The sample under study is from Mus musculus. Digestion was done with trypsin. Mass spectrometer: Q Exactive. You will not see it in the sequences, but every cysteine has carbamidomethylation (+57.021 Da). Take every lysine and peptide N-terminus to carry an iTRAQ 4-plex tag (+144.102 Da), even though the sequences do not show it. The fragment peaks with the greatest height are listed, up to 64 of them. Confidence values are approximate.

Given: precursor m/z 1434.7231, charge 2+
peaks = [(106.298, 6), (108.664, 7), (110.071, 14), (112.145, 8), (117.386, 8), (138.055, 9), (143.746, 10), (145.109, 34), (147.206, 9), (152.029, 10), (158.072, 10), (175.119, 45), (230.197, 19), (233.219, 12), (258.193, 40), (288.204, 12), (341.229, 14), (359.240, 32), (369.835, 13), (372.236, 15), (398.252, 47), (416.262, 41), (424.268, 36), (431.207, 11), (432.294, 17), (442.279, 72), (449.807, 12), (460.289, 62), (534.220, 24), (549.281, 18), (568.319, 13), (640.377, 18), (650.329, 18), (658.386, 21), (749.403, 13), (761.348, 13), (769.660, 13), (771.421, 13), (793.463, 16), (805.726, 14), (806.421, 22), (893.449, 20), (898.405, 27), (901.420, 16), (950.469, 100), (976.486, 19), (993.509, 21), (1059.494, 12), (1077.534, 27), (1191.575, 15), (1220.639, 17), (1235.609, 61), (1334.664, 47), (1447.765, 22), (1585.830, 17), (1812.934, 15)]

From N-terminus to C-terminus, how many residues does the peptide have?
Residues: 25.

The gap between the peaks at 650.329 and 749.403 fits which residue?
The match is valine (V): gap 99.074, residue mass 99.068.

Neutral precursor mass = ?
In daltons, 2867.432, from (m/z − 1.00728) × 2.

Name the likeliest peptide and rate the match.
LTTPTYGDLNHLVSATM(ox)SGVTTCLR (high, 98%)

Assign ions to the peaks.
imm. H 110.071, intact tag 145.109, y(1) 175.119, a(1) 230.197, b(1) 258.193, y(2) 288.204, b(2)-H2O 341.229, b(2) 359.240, y(3)-NH3 431.207, a(3) 432.294, b(3)-H2O 442.279, b(3) 460.289, internal-PTYGD 534.220, y(4) 549.281, b(5)-H2O 640.377, y(5) 650.329, b(5) 658.386, y(6) 749.403, y(7) 806.421, y(8) 893.449, y(9)-CH4SO 976.486, b(8) 993.509, y(10)-CH4SO 1077.534, b(10) 1220.639, y(12)-CH4SO 1235.609, y(14)-CH4SO 1447.765

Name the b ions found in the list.
b1, b2, b3, b5, b8 and b10.

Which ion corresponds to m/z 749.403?
The m/z 749.403 peak is y(6), meaning the last 6 residues (VTTCLR), charge 1+.

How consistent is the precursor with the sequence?
The expected m/z is 1434.7212, making the error +1.3 ppm.